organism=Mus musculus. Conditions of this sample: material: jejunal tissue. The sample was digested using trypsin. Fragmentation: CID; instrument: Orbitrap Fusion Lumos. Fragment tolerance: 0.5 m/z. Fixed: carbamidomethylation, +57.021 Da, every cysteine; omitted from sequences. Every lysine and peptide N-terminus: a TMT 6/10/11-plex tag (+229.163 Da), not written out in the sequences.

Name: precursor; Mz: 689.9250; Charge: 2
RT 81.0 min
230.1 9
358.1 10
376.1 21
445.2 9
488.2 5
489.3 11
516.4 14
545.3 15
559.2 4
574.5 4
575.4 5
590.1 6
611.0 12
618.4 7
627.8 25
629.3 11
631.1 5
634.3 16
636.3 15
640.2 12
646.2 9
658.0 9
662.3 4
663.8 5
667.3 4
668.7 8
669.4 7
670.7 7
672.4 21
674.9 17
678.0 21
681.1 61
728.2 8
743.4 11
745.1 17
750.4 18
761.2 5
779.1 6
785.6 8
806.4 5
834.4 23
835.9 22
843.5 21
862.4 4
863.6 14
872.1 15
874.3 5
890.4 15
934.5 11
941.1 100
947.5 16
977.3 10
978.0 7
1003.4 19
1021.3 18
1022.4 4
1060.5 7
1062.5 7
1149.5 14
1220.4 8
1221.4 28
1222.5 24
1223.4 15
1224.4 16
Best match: SQALNFIK (99%)
Chemical formula: C58[13C]8H109N13[15N]2O16
Calculated monoisotopic mass: 1377.8386 Da
Matched intensity: 30%
Cleavages seen: 7 of 7
Protein's organism: Mus musculus
Neutral mass: 1377.835 Da
Cleavage: one end was not made by the enzyme
Interpreted peaks: 358.1 y1-H2O; 376.1 y1; 445.2 b2; 488.2 a3; 489.3 y2; 516.4 b3; 618.4 y3-H2O; 629.3 b4; 636.3 y3; 681.1 precursor-H2O++; 743.4 b5; 750.4 y4; 862.4 a6; 863.6 y5; 890.4 b6; 934.5 y6; 1003.4 b7; 1062.5 y7